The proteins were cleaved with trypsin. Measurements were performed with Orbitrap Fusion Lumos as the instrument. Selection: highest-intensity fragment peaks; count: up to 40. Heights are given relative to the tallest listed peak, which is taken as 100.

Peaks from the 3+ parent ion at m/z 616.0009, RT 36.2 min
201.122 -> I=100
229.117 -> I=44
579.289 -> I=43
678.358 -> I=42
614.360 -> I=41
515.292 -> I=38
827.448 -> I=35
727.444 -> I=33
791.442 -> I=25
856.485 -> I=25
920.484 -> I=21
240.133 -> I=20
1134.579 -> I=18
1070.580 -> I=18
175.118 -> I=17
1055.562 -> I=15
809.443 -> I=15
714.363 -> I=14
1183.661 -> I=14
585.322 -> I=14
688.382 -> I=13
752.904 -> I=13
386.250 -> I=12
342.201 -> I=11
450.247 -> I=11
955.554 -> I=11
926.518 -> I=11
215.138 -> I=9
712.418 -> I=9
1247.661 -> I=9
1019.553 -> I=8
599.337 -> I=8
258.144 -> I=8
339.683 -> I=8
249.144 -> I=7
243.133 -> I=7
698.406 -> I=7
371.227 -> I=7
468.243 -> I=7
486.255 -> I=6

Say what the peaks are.
175.12 = y1, 450.25 = y3, 579.29 = y4, 678.36 = y5, 339.68 = y5++, 791.44 = y6, 920.48 = y7, 1019.55 = y8, 1134.58 = y9, 1247.66 = y10, 688.38 = y11++, 752.90 = y12++, 809.44 = y13++, 229.12 = b2, 342.20 = b3, 599.34 = b5, 712.42 = b6, 827.45 = b7, 926.52 = b8, 1055.56 = b9, 386.25 = y3-CH4SO, 515.29 = y4-CH4SO, 614.36 = y5-CH4SO, 727.44 = y6-CH4SO, 856.49 = y7-CH4SO, 955.55 = y8-CH4SO, 1070.58 = y9-CH4SO, 1183.66 = y10-CH4SO, 201.12 = a2, 215.14 = int IE-CO, 240.13 = int EK-H2O, 243.13 = int IE, 258.14 = int EK, 371.23 = int IEK, 486.26 = int EKLD

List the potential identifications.
DLIEKLDVELVEM(ox)KR
Confidence: 99%

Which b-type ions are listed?
b2, b3, b5, b6, b7, b8 and b9.

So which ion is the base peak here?
Ion a2 is the peak at m/z 201.122: the first 2 residues (DL), charge 1+, minus CO.